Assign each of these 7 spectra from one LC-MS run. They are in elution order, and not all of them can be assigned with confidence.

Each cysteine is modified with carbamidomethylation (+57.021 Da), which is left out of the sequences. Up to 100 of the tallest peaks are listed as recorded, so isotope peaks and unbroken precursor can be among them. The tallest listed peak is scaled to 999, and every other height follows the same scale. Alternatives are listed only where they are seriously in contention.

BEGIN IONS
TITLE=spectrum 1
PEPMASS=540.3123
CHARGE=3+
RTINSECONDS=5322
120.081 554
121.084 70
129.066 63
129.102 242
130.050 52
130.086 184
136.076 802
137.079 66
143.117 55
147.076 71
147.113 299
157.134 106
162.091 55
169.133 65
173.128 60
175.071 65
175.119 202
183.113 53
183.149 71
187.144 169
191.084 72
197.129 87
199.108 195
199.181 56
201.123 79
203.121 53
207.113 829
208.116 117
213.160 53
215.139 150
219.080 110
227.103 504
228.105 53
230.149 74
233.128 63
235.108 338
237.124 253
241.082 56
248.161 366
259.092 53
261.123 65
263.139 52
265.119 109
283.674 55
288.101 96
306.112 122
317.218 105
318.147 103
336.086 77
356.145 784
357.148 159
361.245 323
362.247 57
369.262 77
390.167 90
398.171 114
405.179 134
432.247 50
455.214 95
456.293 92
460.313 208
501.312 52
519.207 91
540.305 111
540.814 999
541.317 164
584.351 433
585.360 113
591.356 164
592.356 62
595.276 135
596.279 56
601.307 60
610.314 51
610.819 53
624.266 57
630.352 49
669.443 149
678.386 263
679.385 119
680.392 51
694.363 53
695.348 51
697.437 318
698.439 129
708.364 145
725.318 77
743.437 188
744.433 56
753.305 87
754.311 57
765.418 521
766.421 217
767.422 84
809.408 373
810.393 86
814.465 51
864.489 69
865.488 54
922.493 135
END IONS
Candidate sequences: {"RIVSQLLTLM[+31.9898]DGLK": "90%"}
Calculated mass: 1617.9124 Da | Precursor neutral mass: 1617.915 Da
Interpreted peaks:
147.113: y1+ +K
317.218: y3+ +GL
432.247: y4+ +D
595.276: y5+ +M[+31.9898]
708.364: y6+ +L
809.408: y7+ +T
922.493: y8+ +L
369.262: b3+ +RIV
456.293: b4+ +S
584.351: b5+ +Q
697.437: b6+ +L
129.102: y1-H2O+
130.086: y1-NH3+
283.674: b5-H2O++
669.443: a6+
585.360: b5+ iso1
596.279: y5+ iso1
698.439: b6+ iso1

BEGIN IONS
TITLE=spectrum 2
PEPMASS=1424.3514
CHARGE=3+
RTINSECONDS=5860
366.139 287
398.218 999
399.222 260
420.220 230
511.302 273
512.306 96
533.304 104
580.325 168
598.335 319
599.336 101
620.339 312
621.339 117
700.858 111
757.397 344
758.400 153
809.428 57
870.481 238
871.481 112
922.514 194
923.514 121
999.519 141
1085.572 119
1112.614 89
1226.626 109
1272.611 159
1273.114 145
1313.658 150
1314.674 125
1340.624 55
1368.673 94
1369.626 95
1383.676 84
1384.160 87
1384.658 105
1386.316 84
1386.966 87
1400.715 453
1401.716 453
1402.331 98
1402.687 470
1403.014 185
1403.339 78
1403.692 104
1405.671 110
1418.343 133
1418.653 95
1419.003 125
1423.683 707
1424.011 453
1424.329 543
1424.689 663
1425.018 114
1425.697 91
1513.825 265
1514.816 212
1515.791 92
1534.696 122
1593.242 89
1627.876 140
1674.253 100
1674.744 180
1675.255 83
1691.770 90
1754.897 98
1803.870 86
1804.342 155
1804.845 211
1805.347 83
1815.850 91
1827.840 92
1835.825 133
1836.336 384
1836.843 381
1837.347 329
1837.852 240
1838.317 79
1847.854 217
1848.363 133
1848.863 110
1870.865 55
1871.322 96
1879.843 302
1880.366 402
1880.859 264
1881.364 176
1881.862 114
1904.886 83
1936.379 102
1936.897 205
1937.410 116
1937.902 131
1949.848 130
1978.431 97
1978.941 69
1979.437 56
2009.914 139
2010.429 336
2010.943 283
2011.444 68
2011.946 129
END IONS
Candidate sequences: {"IHFISPNIYCCGAGTAADTDM[+15.9949]TTQ[+0.9840]LISSNLELHSLSTGR picked at isotope +2": "90%"}
Calculated mass: 4267.9824 Da | Precursor neutral mass: 4270.032 Da (M+2 peak)
Interpreted peaks:
420.220: y4+
533.304: y5+ +L
620.339: y6+ +S
757.397: y7+ +H
870.481: y8+ +L
999.519: y9+ +E
1112.614: y10+ +L
1226.626: y11+ +N
1313.658: y12+ +S
1400.715: y13+ +S
700.858: y13++
1368.673: y26++
1674.253: y31++
1836.336: y34++ +PNI
1879.843: y35++ +S
1936.379: y36++ +I
2009.914: y37++ +F
398.218: b3+ +IHF
511.302: b4+ +I
598.335: b5+ +S
809.428: b7+ +PN
922.514: b8+ +I
1085.572: b9+ +Y
1691.770: b15+
1383.676: y13-NH3+
1804.342: y34-CH4SO++
1827.840: y34-NH3++
1847.854: y35-CH4SO++
1870.865: y35-H2O++
1871.322: y35-NH3++
580.325: b5-H2O+
1815.850: b17-H2O+
1402.331: p-CH4SO+++
399.222: b3+ iso1
512.306: b4+ iso1
599.336: b5+ iso1
621.339: y6+ iso1
758.400: y7+ iso1
871.481: y8+ iso1
923.514: b8+ iso1
1401.716: y13+ iso1
1674.744: y31++ iso1
1675.255: y31++ iso2
1804.845: y34-CH4SO++ iso1
1805.347: y34-CH4SO++ iso2
1836.843: y34++ iso1
1837.347: y34++ iso2
1837.852: y34++ iso3
1848.363: y35-CH4SO++ iso1
1848.863: y35-CH4SO++ iso2
1936.897: y36++ iso1
1937.410: y36++ iso2
1937.902: y36++ iso3
2010.429: y37++ iso1
2010.943: y37++ iso2
2011.444: y37++ iso3

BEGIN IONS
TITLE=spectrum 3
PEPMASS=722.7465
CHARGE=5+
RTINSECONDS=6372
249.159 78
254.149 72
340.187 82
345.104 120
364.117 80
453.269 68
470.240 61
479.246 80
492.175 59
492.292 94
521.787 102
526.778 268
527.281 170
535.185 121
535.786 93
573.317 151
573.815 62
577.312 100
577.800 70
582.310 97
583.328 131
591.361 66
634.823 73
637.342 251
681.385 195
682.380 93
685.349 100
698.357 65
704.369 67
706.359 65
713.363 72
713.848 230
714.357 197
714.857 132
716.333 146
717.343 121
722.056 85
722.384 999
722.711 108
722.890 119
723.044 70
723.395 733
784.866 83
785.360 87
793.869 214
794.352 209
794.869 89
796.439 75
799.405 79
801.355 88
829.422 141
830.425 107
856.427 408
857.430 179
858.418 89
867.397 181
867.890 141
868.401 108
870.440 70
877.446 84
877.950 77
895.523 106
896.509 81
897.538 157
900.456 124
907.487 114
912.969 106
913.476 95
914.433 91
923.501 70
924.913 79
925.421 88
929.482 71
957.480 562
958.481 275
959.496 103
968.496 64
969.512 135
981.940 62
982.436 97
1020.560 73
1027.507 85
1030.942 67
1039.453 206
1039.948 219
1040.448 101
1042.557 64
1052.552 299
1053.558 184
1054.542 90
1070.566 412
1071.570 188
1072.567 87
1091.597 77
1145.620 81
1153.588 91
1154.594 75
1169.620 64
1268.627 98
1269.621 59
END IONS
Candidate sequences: unassigned
Precursor neutral mass: 3608.696 Da

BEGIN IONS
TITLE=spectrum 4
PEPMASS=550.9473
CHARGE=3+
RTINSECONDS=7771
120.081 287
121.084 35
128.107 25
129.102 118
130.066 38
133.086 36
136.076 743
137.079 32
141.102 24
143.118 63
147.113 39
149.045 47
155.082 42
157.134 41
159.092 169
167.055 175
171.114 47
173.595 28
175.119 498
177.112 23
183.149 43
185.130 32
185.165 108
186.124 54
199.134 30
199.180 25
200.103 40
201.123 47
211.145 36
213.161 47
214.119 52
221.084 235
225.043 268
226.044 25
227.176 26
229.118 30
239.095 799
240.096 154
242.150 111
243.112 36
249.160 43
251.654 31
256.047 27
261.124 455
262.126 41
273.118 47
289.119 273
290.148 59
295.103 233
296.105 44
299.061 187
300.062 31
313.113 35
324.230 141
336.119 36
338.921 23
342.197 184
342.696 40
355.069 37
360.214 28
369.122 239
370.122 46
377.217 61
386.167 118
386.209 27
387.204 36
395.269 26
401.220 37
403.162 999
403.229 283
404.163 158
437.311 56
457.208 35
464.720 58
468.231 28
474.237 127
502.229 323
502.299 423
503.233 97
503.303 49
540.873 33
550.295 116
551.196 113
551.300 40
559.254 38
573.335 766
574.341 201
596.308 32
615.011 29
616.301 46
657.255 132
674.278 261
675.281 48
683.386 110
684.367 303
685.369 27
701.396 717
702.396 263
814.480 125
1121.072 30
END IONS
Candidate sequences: {"[+26.0157]-DFNVGDYIQAVLDR": "90%"}
Calculated mass: 1649.8049 Da | Precursor neutral mass: 1649.820 Da
Interpreted peaks:
175.119: y1+ +R
290.148: y2+ +D
403.229: y3+ +L
502.299: y4+ +V
251.654: y4++
573.335: y5+ +A
701.396: y6+ +Q
814.480: y7+ +I
289.119: b2+ +[+26.0157]-DF
403.162: b3+ +N
502.229: b4+ +V
559.254: b5+ +G
674.278: b6+ +D
273.118: y2-NH3+
683.386: y6-H2O+
684.367: y6-NH3+
342.197: y6-H2O++
657.255: b6-NH3+
261.124: a2+
474.237: a4+
143.118: internal AV-CO
171.114: internal AV
185.165: internal VL-CO
186.124: internal NV-CO
200.103: internal QA
201.123: internal LD-CO
213.161: internal VL
214.119: internal NV
229.118: internal LD
242.150: internal IQ
336.119: internal GDY
386.167: internal NVGD
120.081: Imm-F
136.076: Imm-Y
121.084: Imm-F iso1
137.079: Imm-Y iso1
262.126: a2+ iso1
342.696: y6-H2O++ iso1
404.163: b3+ iso1
503.233: b4+ iso1
503.303: y4+ iso1
574.341: y5+ iso1
675.281: b6+ iso1
685.369: y6-NH3+ iso1
702.396: y6+ iso1

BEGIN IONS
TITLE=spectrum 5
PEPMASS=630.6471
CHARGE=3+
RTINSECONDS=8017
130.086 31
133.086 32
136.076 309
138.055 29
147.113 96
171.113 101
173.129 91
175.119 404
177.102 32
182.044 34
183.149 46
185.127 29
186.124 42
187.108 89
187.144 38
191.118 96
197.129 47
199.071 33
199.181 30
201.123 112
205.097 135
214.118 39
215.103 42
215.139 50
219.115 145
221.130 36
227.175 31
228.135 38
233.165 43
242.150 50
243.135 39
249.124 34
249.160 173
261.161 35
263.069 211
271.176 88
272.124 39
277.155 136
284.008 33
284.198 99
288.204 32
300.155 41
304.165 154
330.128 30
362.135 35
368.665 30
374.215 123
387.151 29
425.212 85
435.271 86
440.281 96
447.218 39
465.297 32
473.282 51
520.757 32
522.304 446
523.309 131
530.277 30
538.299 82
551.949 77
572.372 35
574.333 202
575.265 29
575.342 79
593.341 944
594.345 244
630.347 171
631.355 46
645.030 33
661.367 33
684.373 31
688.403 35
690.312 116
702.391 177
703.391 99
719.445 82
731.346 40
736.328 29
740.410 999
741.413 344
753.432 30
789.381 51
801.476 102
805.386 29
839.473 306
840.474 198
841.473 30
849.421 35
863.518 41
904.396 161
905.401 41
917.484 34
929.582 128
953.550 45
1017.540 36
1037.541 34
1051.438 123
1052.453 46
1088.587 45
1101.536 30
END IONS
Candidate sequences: {"FGVE[+14.0157]QDVDM[+15.9949]VFASFIR": "85%", "FGVEQD[+14.0157]VDM[+15.9949]VFASFIR": "5%"}
Positional isomers that this scan does not fully resolve.
Calculated mass: 1888.9029 Da | Precursor neutral mass: 1888.919 Da
Interpreted peaks, assuming the first:
175.119: y1+ +R
288.204: y2+ +I
435.271: y3+ +F
522.304: y4+ +S
593.341: y5+ +A
740.410: y6+ +F
839.473: y7+ +V
1101.536: y9+ +DM[+15.9949]
205.097: b2+ +FG
304.165: b3+ +V
447.218: b4+ +E[+14.0157]
690.312: b6+ +QD
789.381: b7+ +V
904.396: b8+ +D
1051.438: b9+ +M[+15.9949]
271.176: y2-NH3+
1037.541: y9-CH4SO+
177.102: a2+
187.108: internal DV-CO
191.118: internal FA-CO
215.103: internal DV
215.139: internal VE[+14.0157]-CO
219.115: internal FA
233.165: internal FI-CO
243.135: internal VE[+14.0157]
261.161: internal FI
263.069: internal DM[+15.9949]
272.124: internal E[+14.0157]Q
300.155: internal GVE[+14.0157]
330.128: internal DVD
362.135: internal VDM[+15.9949]
387.151: internal E[+14.0157]QD
523.309: y4+ iso1
594.345: y5+ iso1
741.413: y6+ iso1
840.474: y7+ iso1
841.473: y7+ iso2
905.401: b8+ iso1

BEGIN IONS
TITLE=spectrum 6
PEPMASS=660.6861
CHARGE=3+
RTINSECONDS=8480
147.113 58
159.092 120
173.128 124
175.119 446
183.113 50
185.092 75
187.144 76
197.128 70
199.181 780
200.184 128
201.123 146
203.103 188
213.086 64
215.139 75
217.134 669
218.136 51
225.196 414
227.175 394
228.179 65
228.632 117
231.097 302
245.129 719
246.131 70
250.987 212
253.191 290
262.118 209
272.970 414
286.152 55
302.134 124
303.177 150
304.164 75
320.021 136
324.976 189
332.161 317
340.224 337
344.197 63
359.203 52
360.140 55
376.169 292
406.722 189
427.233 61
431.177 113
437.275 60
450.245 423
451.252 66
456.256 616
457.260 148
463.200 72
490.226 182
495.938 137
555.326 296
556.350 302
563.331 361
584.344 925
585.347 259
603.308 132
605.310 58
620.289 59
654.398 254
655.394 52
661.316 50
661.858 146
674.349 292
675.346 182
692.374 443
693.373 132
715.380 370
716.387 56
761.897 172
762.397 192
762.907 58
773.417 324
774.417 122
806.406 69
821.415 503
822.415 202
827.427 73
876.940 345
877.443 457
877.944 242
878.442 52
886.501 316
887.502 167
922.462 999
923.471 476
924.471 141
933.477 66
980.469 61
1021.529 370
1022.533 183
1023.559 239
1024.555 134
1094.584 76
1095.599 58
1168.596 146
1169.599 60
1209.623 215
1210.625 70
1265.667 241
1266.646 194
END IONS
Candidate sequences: no peptide assigned
Precursor neutral mass: 1979.036 Da

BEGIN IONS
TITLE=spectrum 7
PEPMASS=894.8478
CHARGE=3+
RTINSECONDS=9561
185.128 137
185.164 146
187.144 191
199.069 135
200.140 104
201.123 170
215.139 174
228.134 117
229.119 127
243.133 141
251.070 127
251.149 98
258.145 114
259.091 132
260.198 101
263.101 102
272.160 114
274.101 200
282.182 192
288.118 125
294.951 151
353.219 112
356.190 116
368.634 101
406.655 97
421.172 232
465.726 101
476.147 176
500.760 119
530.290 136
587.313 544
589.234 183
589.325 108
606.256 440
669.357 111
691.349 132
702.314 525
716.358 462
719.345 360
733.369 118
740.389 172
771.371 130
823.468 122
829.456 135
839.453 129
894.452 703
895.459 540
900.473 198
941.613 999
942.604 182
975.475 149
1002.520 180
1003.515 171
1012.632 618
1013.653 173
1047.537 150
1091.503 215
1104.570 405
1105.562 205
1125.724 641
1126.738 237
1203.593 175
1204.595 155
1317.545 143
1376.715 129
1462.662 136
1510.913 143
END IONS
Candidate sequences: {"SM[+31.9898]AGNIIPAIATTNAVIAGLIVLEGLK": "40%"}
Precursor neutral mass: 2681.522 Da
Interpreted peaks:
260.198: y2+ +LK
941.613: y9+
1012.632: y10+ +A
1125.724: y11+ +I
1510.913: y15+
251.070: b2+ +SM[+31.9898]
606.256: b6+
719.345: b7+ +I
476.147: b5-NH3+
589.234: b6-NH3+
702.314: b7-NH3+
691.349: a7+
282.182: internal IPA
353.219: internal PAIA

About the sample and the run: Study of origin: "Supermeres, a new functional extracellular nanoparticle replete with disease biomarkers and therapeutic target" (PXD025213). Species: Homo sapiens. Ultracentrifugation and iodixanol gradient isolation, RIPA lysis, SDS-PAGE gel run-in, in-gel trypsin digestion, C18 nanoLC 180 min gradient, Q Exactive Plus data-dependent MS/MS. Digest: trypsin. The instrument in this experiment was Q Exactive Plus; ions were fragmented by HCD.